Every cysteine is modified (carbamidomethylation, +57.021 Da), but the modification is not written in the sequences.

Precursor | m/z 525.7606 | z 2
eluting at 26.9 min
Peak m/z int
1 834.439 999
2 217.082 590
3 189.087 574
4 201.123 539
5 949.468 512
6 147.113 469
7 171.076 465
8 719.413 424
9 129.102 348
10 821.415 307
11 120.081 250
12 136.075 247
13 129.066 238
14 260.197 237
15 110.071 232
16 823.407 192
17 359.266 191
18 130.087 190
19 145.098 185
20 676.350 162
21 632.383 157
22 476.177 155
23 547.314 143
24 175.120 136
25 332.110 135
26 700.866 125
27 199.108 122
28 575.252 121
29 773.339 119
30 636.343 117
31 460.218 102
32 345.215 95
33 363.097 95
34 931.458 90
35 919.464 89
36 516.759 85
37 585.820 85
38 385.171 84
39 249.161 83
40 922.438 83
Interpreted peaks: 147.113 [y1 +K], 260.197 [y2 +L], 359.266 [y3 +V], 632.383 [y5 +CI], 719.413 [y6 +S], 834.439 [y7 +D], 949.468 [y8 +D], 217.082 [b2 +TD], 332.110 [b3 +D], 129.102 [y1-H2O], 130.087 [y1-NH3], 931.458 [y8-H2O], 189.087 [a2], 516.759 [p-H2O^2], 363.097 [internal DSC]
First choice: TDDSCIVLK
Estimated probability: 99%
Competing matches: -
Mods: only the fixed ones; Molecular formula: C43H75N11O17S; Precursor mass error: +0.3 ppm; Share of listed intensity explained: 53%; Cleavages seen: 7 of 8; Source protein: Armadillo repeat-containing protein 8 (Armc8, Q9DBR3); Residues the ladder does not order: C5-I6

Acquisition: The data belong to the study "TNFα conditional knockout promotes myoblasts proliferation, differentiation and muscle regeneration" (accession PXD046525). This sample is of Mus musculus origin. Conditions of this sample: material: primary myoblasts; genotype: floxed control (Tnf flox); time: 2 days differentiation; extract: cytoplasmic protein fraction. Proteins were proteolysed with trypsin. Mass spectrometer Orbitrap Exploris 480, fragmentation HCD.